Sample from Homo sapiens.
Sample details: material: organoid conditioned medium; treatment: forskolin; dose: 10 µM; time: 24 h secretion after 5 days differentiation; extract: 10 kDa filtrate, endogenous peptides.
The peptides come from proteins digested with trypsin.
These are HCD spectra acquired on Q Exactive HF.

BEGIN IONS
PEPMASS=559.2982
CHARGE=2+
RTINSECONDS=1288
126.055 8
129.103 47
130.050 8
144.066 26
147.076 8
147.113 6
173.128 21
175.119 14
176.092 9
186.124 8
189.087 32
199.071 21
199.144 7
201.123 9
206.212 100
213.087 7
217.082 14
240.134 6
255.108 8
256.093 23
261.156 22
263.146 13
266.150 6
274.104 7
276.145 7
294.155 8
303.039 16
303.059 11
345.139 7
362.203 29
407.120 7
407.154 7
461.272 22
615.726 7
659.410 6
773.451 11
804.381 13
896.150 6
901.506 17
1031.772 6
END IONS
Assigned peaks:
m/z 147.11: y_1 +K
m/z 261.16: y_3 +GG
m/z 362.20: y_4 +T
m/z 461.27: y_5 +V
m/z 659.41: y_7 +VV
m/z 773.45: y_8 +N
m/z 901.51: y_10 +GA
m/z 217.08: b_2 +DT
m/z 274.10: b_3 +G
m/z 345.14: b_4 +A
m/z 129.10: y_1-H2O
m/z 186.12: y_2-H2O
m/z 199.07: b_2-H2O
m/z 256.09: b_3-H2O
m/z 189.09: a_2
ID: DTGANVVVTGGK
ID confidence: very high, 99%
PTMs: none | Elemental formula: C46H80N14O18 | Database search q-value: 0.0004 | Protein: T-complex protein 1 subunit theta (CCT8, P50990) | Species: Homo sapiens | Measured neutral mass: 1116.582 Da | Peptide ends: one end was not made by the enzyme